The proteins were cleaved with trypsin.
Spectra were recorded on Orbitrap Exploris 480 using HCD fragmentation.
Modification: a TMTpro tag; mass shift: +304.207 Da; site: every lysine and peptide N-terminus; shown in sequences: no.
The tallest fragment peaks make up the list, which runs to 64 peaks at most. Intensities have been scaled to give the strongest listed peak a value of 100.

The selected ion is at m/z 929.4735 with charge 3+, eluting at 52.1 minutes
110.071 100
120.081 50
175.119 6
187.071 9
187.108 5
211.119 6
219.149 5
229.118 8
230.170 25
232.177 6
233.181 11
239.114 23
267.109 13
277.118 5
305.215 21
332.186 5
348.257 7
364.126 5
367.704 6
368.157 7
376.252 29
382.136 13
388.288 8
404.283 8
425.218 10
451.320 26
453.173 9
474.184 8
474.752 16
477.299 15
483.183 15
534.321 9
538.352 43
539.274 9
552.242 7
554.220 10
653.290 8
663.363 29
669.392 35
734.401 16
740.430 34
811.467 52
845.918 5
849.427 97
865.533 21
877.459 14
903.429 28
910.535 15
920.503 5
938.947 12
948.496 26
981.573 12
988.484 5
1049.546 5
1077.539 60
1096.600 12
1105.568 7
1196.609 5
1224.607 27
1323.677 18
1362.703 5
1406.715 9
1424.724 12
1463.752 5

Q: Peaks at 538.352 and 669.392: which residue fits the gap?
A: The residue matching the gap of 131.040 is methionine (M), residue mass 131.040.

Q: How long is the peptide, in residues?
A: Its length is 21 residues.

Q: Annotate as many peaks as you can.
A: 110.07 immonium H, 120.08 immonium F, 187.07 GE internal, 211.12 TH-CO internal, 229.12 VE internal, 239.11 TH internal, 267.11 HE internal, 277.12 EF internal, 305.22 intact tag, 348.26 a1, 364.13 HED-H2O internal, 368.16 THE internal, 376.25 b1, 382.14 HED internal, 451.32 y1, 453.17 HEDA internal, 477.30 b2, 483.18 THED internal, 534.32 b3, 538.35 y2, 663.36 b4, 669.39 y3, 734.40 b5, 740.43 y4, 811.47 y5, 845.92 b13++, 849.43 b6, 903.43 b14++, 910.54 y6, 920.50 a7, 938.95 b15++, 948.50 b7, 981.57 y7, 988.48 b16++, 1049.55 a8, 1077.54 b8, 1096.60 y8, 1196.61 a9, 1224.61 b9, 1323.68 b10, 1362.70 y10, 1406.72 b11-H2O, 1424.72 b11, 1463.75 y11

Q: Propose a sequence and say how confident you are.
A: ATGEADVEFVTHEDAVAAMSK
Posterior probability: 99%

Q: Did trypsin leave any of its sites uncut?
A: There are none.

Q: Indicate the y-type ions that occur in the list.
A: y1, y2, y3, y4, y5, y6, y7, y8, y10 and y11.